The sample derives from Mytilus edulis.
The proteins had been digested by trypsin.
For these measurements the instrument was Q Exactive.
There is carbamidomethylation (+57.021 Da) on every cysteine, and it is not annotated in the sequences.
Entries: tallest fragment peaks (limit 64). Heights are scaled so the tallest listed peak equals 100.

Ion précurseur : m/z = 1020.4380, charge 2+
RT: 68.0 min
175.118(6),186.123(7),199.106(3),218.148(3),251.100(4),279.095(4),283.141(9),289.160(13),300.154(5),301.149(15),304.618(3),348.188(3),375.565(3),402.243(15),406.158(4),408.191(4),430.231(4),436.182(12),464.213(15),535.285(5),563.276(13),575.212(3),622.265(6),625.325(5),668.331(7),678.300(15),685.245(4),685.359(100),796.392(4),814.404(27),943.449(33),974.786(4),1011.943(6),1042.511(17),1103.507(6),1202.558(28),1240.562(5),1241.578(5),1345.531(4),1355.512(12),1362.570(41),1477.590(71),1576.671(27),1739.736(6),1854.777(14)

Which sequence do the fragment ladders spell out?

The precursor ion (m/z 1020.4380, charge 2+) has a neutral mass of 2038.861 Da.

Stepping through the y ions from the C-terminus, beginning from water plus a proton (19.018):
y1 175.118: +156.100 = R
y? 289.160: +114.042 = tentatively N, or G + G
y? 402.243: +113.083 = L/I
y? 685.359: +283.116 = a gap that could be P + W
y? 814.404: +129.045 = E
y? 943.449: +129.045 = E
y? 1042.511: +99.062 = V
y? 1202.558: +160.047 = C(+57.02)
y? 1362.570: +160.012 = C(+57.02)
y? 1477.590: +115.020 = D
y? 1576.671: +99.081 = V
y? 1739.736: +163.065 = Y
y? 1854.777: +115.041 = D
MH+ minus the last y ion: 185.09 = a gap that could be A + N, or G + Q

b series (read from the N-terminus; start 1.007, a proton):
b2 186.123: +185.116 = a gap that could be G + K
b3 301.149: +115.026 = D
b4 464.213: +163.064 = Y
b5 563.276: +99.063 = V
b6 678.300: +115.024 = D
b? 1355.512: +677.212 = a gap (residues unknown)

Partial sequence: (185.116 Da)DYVDCCVEE(283.116 Da)L(114.042 Da)R. Read L as L or I.

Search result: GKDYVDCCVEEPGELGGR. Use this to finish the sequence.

185.116 = GK (calculated 185.116)
283.116 = PGE (calculated 283.117)
114.042 = GG (calculated 114.043)
The whole peptide comes to 2038.872 Da, against 2038.861 measured.

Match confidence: 99%
Identified fragments: 175.118 (y1), 186.123 (b2), 251.100 (int. DY-CO), 279.095 (int. DY), 283.141 (b3-H2O), 289.160 (y3), 300.154 (int. GEL), 301.149 (b3), 402.243 (y4), 464.213 (b4), 535.285 (a5), 563.276 (b5), 668.331 (y7-NH3), 678.300 (b6), 685.359 (y7), 796.392 (y8-H2O), 814.404 (y8), 943.449 (y9), 1042.511 (y10), 1202.558 (y11), 1345.531 (y12-NH3), 1355.512 (b11), 1362.570 (y12), 1477.590 (y13), 1576.671 (y14), 1739.736 (y15), 1854.777 (y16)